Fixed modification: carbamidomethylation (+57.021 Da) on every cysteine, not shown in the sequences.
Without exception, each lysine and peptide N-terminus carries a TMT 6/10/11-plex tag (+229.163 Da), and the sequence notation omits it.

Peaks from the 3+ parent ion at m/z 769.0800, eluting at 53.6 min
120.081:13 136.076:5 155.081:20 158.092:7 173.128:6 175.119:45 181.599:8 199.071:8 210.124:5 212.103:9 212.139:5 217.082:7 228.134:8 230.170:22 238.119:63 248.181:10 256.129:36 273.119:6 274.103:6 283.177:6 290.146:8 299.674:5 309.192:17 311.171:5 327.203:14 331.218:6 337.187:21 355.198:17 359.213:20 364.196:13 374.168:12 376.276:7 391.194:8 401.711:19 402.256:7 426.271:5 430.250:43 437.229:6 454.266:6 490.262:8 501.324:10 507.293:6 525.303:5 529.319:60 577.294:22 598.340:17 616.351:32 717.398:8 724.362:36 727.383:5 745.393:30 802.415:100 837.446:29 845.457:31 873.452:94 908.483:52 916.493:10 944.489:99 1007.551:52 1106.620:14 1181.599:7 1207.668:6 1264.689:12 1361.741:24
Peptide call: EAVSEGAAPGTVVALFSVTDR, very strong
PTMs: only the fixed ones | Formula: C98[13C]4H166N25[15N]O34 | Precursor mass error: +0.8 ppm | Share of listed intensity explained: 86% | Bonds covered: 20 of 20 | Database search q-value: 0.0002 | Measured neutral mass: 2304.218 Da | Residues whose order the peaks leave open: none
Ion assignments: y1 (175.119); y2 (290.146); y3 (391.194); y4 (490.262); y5 (577.294); y6 (724.362); y7 (837.446); y8 (908.483); y9 (1007.551); y10 (1106.620); y11 (1207.668); y12 (1264.689); y13 (1361.741); b1 (359.213); b2 (430.250); b3 (529.319); b4 (616.351); b5 (745.393); b6 (802.415); b7 (873.452); b8 (944.489); y1-NH3 (158.092); y2-NH3 (273.119); y3-NH3 (374.168); b4-H2O (598.340); b5-H2O (727.383); b11-H2O (1181.599); a1 (331.218); a2 (402.256); a3 (501.324); a5 (717.398); a7 (845.457); a8 (916.493); PG internal (155.081); SE-H2O internal (199.071); SE internal (217.082); PGT-H2O internal (238.119); PGT internal (256.129); SEG internal (274.103); PGTV internal (355.198); PGTVV internal (454.266); PGTVVA internal (525.303); imm. F (120.081); intact tag (230.170)

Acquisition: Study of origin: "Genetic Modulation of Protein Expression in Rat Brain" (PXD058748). The sample was sourced from Rattus norvegicus. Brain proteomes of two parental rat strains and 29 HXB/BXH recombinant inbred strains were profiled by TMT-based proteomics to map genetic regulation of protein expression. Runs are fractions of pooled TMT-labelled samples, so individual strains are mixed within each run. Protease for the digest: trypsin. Acquired on Orbitrap Fusion with HCD.